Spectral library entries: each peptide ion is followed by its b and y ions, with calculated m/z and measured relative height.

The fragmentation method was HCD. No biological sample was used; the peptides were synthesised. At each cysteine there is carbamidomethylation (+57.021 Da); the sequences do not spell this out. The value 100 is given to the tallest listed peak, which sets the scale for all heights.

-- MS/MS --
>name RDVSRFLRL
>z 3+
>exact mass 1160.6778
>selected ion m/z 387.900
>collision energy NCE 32
M/Z	rel. int.	Annotation
132.102	6.7	y(1)
272.135	100.0	b(2)
288.203	40.0	y(2)
307.672	53.3	b(5)^2
371.204	40.0	b(3)
381.206	26.7	b(6)^2
396.248	6.7	y(6)^2
401.287	40.0	y(3)
437.748	33.3	b(7)^2
445.782	60.0	y(7)^2
458.236	26.7	b(4)
503.296	46.7	y(8)^2
548.355	66.7	y(4)

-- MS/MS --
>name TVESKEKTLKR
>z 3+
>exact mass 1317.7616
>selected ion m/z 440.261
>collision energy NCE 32
M/Z	rel. int.	Annotation
175.119	66.7	y(1)
201.123	34.6	b(2)
303.214	13.6	y(2)
416.298	19.8	y(3)
451.793	27.1	y(7)^2
495.309	71.6	y(8)^2
517.346	33.3	y(4)
559.830	100.0	y(9)^2
609.364	25.9	y(10)^2
645.441	33.3	y(5)
774.483	53.1	y(6)

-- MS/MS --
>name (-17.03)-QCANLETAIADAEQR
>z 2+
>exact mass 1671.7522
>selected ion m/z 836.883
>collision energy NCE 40
M/Z	rel. int.	Annotation
175.119	86.0	y(1)
272.070	100.0	b(2)
303.178	72.0	y(2)
343.107	70.0	b(3)
457.150	53.0	b(4)
503.257	94.0	y(4)
570.234	82.0	b(5)
618.284	34.0	y(5)
689.321	67.0	y(6)
802.405	41.0	y(7)
873.442	37.0	y(8)
974.490	57.0	y(9)
1103.533	48.0	y(10)

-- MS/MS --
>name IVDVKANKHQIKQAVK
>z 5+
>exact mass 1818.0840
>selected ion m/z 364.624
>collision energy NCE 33
M/Z	rel. int.	Annotation
147.113	100.0	y(1)
213.160	8.8	b(2)
246.181	30.0	y(2)
317.218	21.3	y(3)
328.187	13.7	b(3)
422.254	5.0	y(11)^3
445.277	16.2	y(4)
464.953	22.5	y(12)^3
476.290	17.5	y(8)^2
497.975	8.8	y(13)^3
536.318	8.8	y(14)^3
540.338	12.5	y(9)^2
569.341	7.5	y(15)^3
573.372	17.5	y(5)
597.359	7.5	y(10)^2
623.867	25.0	b(11)^2
632.878	40.0	y(11)^2
686.456	13.7	y(6)
696.925	21.3	y(12)^2
814.515	15.0	y(7)
951.573	8.8	y(8)

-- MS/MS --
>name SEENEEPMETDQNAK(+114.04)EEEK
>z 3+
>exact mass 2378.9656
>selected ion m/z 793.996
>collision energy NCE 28
M/Z	rel. int.	Annotation
147.113	3.0	y(1)
217.082	30.0	b(2)
276.155	5.0	y(2)
346.124	9.0	b(3)
405.198	3.0	y(3)
460.167	3.0	b(4)
534.241	9.0	y(4)
589.210	7.0	b(5)
653.299	4.0	y(10)^2
717.821	2.0	y(11)^2
718.253	6.0	b(6)
776.378	11.0	y(5)
783.341	3.0	y(12)^2
831.867	100.0	y(13)^2
847.416	9.0	y(6)
896.389	12.0	y(14)^2
960.910	6.0	y(15)^2
961.458	10.0	y(7)
1017.931	8.0	y(16)^2
1075.388	2.0	b(9)
1082.453	8.0	y(17)^2
1089.517	6.0	y(8)
1204.544	8.0	y(9)
1305.592	13.0	y(10)
1434.634	7.0	y(11)
1662.728	7.0	y(13)

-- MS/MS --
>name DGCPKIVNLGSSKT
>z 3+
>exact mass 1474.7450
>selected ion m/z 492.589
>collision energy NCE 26
M/Z	rel. int.	Annotation
120.066	16.0	y(1)
173.056	5.0	b(2)
240.127	2.0	y(5)^2
248.160	4.0	y(2)
296.669	7.0	y(6)^2
333.086	29.0	b(3)
335.193	5.0	y(3)
353.690	3.0	y(7)^2
385.697	3.0	b(7)^2
422.225	21.0	y(4)
442.718	15.0	b(8)^2
479.246	100.0	y(5)
499.260	6.0	b(9)^2
558.234	4.0	b(5)
572.340	70.0	y(11)^2
592.330	20.0	y(6)
652.356	7.0	y(12)^2
671.318	27.0	b(6)
706.373	18.0	y(7)
770.387	19.0	b(7)
805.441	3.0	y(8)
884.429	45.0	b(8)
918.525	5.0	y(9)

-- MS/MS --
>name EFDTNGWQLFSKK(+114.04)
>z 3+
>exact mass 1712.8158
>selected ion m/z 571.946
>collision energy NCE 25
M/Z	rel. int.	Annotation
238.645	3.0	y(3)^2
261.156	16.0	y(1)
277.118	6.0	b(2)
312.179	15.0	y(4)^2
368.721	11.0	y(5)^2
389.251	12.0	y(2)
392.145	3.0	b(3)
432.751	9.0	y(6)^2
476.283	54.0	y(3)
493.193	2.0	b(4)
525.790	10.0	y(7)^2
554.301	23.0	y(8)^2
607.236	2.0	b(5)
611.322	19.0	y(9)^2
623.351	100.0	y(4)
661.846	18.0	y(10)^2
664.257	14.0	b(6)
719.360	26.0	y(11)^2
736.435	80.0	y(5)
792.894	3.0	y(12)^2
850.337	9.0	b(7)
864.494	23.0	y(6)
978.395	11.0	b(8)
1050.573	2.0	y(7)
1091.479	2.0	b(9)
1107.595	4.0	y(8)

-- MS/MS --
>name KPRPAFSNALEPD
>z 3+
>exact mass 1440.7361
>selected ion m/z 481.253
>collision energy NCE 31
M/Z	rel. int.	Annotation
134.045	3.0	y(1)
231.098	100.0	y(2)
382.256	1.0	b(3)
449.748	14.0	b(8)^2
485.267	46.0	b(9)^2
541.809	16.0	b(10)^2
606.330	13.0	b(11)^2
697.414	2.0	b(6)
784.446	1.0	b(7)
898.489	3.0	b(8)
969.526	10.0	b(9)
1082.611	2.0	b(10)

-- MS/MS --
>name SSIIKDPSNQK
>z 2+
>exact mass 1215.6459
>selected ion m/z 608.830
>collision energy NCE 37
M/Z	rel. int.	Annotation
147.113	8.0	y(1)
175.071	12.0	b(2)
275.171	5.0	y(2)
288.155	25.0	b(3)
389.214	9.0	y(3)
401.239	5.0	b(4)
408.714	6.0	y(7)^2
465.256	3.0	y(8)^2
476.246	7.0	y(4)
529.334	1.0	b(5)
565.314	1.0	y(10)^2
573.299	100.0	y(5)
644.361	16.0	b(6)
688.326	20.0	y(6)
816.421	28.0	y(7)
828.446	1.0	b(8)
929.505	14.0	y(8)
942.489	1.0	b(9)
1042.589	2.0	y(9)